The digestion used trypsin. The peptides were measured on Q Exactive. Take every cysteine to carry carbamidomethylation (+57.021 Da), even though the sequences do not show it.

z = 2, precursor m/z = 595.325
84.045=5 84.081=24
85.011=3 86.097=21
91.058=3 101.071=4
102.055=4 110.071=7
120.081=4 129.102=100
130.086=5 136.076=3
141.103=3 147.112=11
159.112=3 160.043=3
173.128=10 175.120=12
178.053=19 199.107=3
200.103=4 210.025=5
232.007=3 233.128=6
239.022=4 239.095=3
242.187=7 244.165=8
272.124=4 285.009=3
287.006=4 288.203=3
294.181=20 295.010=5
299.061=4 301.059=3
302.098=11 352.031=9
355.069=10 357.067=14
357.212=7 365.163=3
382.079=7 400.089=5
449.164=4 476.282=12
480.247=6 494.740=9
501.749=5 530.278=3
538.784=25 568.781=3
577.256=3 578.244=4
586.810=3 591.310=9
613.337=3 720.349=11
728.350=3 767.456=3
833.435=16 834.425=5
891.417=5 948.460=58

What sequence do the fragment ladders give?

The uncharged mass of the precursor at m/z 595.325 (2+) is 1188.635 Da.

y series, C-terminal residue first, counted from water plus a proton (19.018):
y1 175.120: +156.102 = R
y2 288.203: +113.083 = L/I
y4 476.282: +188.079 = possibly G + M, or S + T (order not shown)
y5 591.310: +115.028 = D
y6 720.349: +129.039 = E
y7 833.435: +113.086 = L/I
y8 948.460: +115.025 = D
MH+ - last y ion: 241.18 = possibly K + L/I (order not shown)

Stepping through the b ions from the N-terminus, beginning from a proton (1.007):
b2 242.187: +241.180 = possibly K + L/I (order not shown)
b3 357.212: +115.025 = D

That gives <gap 241.180>DLED<gap 188.079>LR; these steps do not settle the rest. Read L as L or I.

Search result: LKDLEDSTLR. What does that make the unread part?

241.180 = LK (calculated 241.179)
188.079 = ST (calculated 188.080)
Whole peptide: calculated 1188.635 Da, measured 1188.635.

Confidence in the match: 0.99
Fragment annotation:
948.460 y8
538.784 y9^2
84.081 imm. K-17
86.097 imm. L/I
833.435 y7
476.282 y4
175.120 y1
720.349 y6
591.310 y5
242.187 b2
357.212 b3
84.045 imm. E-18
102.055 imm. E
288.203 y2
586.810 parent-17^2